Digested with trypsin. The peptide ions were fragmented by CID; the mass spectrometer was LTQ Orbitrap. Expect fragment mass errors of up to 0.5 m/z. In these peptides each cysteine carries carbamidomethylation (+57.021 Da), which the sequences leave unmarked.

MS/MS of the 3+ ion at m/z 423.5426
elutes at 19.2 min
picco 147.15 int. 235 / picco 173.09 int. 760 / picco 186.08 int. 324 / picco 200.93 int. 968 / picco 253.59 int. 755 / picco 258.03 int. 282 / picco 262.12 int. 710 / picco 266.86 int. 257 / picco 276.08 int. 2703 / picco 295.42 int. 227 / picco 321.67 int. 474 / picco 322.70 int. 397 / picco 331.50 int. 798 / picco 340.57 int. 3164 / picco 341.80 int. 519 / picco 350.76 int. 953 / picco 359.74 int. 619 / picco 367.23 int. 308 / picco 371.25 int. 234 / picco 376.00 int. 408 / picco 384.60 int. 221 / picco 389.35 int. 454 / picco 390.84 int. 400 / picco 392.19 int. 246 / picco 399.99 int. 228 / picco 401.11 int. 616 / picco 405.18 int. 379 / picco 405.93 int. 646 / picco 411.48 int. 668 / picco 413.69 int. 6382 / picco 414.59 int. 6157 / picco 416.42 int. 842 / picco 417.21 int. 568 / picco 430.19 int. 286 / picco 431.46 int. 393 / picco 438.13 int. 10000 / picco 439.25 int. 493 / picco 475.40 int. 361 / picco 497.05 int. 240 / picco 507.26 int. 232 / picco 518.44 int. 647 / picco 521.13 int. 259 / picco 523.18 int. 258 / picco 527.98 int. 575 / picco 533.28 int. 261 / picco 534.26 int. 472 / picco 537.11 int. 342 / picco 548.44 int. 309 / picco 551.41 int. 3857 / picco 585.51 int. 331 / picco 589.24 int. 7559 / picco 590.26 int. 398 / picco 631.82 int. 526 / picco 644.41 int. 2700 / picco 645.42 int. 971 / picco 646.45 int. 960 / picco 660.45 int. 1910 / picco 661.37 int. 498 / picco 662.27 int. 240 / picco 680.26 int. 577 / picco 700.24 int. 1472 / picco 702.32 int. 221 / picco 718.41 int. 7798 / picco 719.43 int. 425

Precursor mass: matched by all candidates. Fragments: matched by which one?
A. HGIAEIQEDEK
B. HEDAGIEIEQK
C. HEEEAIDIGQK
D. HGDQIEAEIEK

Answer: D
Matches (b and y ions) = 5 for A, 3 for B, 2 for C and 15 for D.

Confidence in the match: very strong
Fragment ions: y1 = 147.15 | y3 = 389.35 | y5 = 589.24 | y6 = 718.41 | y7++ = 416.42 | b4 = 438.13 | b5 = 551.41 | b6 = 680.26 | b6++ = 340.57 | y6-H2O++ = 350.76 | y2 or b5++ = 276.08 | b4 M+1 = 439.25 | y5 M+1 = 590.26 | y6 M+1 = 719.43